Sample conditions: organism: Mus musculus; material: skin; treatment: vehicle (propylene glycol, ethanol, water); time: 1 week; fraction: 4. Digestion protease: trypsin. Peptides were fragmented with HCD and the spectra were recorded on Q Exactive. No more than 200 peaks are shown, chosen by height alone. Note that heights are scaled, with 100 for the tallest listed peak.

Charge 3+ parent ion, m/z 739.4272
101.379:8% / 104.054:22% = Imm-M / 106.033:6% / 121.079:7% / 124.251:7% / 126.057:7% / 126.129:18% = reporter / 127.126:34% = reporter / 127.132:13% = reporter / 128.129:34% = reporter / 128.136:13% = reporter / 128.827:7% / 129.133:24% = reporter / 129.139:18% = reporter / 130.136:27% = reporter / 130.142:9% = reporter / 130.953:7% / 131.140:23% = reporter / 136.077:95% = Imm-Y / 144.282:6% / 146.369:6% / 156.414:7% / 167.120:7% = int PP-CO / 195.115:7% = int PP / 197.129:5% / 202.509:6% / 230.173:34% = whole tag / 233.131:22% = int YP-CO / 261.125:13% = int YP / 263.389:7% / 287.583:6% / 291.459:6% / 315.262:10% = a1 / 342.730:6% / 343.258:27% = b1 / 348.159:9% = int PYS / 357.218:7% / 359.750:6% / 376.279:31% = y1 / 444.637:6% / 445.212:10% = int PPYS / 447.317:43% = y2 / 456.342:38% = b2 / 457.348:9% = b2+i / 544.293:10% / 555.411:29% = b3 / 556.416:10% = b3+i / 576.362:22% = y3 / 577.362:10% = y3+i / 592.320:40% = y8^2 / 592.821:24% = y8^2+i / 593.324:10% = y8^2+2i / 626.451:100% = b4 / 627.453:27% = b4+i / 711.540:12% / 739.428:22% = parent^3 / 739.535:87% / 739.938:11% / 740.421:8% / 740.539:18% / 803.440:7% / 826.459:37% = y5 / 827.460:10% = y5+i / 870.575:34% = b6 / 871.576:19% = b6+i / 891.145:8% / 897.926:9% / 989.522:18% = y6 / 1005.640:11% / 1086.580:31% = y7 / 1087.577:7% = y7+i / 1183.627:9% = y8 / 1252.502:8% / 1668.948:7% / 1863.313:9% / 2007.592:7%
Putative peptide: [TMT6plex]-LIVALMYPPYSYEAK[TMT6plex]
ID confidence: 0.99
Monoisotopic mass: 2215.2368 Da | Intensity explained: 76% | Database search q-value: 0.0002 | Source protein: Annexin A8 (Anxa8, O35640) | Precursor neutral mass: 2215.260 Da